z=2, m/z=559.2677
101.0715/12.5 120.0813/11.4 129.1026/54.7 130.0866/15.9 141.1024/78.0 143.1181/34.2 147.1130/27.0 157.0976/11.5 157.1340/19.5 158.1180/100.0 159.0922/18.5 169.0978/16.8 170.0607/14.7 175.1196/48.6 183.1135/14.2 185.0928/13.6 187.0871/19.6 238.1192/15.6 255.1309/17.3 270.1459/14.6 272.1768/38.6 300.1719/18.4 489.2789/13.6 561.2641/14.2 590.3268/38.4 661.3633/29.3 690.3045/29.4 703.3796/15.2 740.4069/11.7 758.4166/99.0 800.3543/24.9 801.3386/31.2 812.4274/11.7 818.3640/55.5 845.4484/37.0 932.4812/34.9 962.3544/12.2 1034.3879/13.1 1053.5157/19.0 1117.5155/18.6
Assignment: LWQEEQER, very high, 98%
Calculated monoisotopic mass: 1116.5200 Da; Intensity explained: 26%; Backbone bonds with an ion: 4 of 7; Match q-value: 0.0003; Protein match: mRNA export factor GLE1 (GLE1, Q53GS7); Protein positions: 149-156
Identified fragments:
mz,ion
101.0715,immonium Q
159.0922,immonium W
175.1196,y1
272.1768,a2
300.1719,b2
561.2641,y4
690.3045,y5
800.3543,y6-H2O
801.3386,y6-NH3
818.3640,y6

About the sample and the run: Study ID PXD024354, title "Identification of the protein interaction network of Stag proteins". Sampled organism(s): Homo sapiens. Recorded for this sample: strain: HCT116 RAD21-mAID-mClover OsTIR1; material: chromatin-bound protein immunoprecipitate. Digestion of the proteins employed trypsin. Run on Q Exactive. Where isotope peaks gave a fragment's charge, it was converted to its singly charged m/z.